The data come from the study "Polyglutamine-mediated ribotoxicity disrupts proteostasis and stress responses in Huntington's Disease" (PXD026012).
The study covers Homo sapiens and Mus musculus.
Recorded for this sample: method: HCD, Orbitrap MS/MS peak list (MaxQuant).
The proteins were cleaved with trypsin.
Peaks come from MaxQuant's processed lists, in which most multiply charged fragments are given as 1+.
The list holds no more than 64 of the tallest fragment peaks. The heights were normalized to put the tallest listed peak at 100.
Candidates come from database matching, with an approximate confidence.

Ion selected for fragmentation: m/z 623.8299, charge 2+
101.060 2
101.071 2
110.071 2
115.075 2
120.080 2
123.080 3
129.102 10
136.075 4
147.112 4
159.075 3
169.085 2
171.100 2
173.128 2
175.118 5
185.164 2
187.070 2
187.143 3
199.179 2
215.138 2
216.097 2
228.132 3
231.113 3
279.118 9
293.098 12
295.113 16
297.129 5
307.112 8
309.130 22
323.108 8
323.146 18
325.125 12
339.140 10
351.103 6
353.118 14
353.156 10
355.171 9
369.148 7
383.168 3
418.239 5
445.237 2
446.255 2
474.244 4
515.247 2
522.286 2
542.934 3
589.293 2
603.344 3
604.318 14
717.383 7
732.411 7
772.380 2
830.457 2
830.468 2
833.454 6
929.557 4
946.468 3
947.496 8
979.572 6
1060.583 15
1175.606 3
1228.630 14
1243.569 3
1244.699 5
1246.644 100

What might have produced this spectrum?
ADINTKWAATR
Probability: 99%

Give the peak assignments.
y1 at 175.118, y4 at 418.239, y5 at 604.318, y6 at 732.411, y7 at 833.454, y8 at 947.496, y9 at 1060.583, y10 at 1175.606, b2 at 187.070, b5 at 515.247, y9-NH3²⁺ at 522.286, a2 at 159.075, p at 1246.644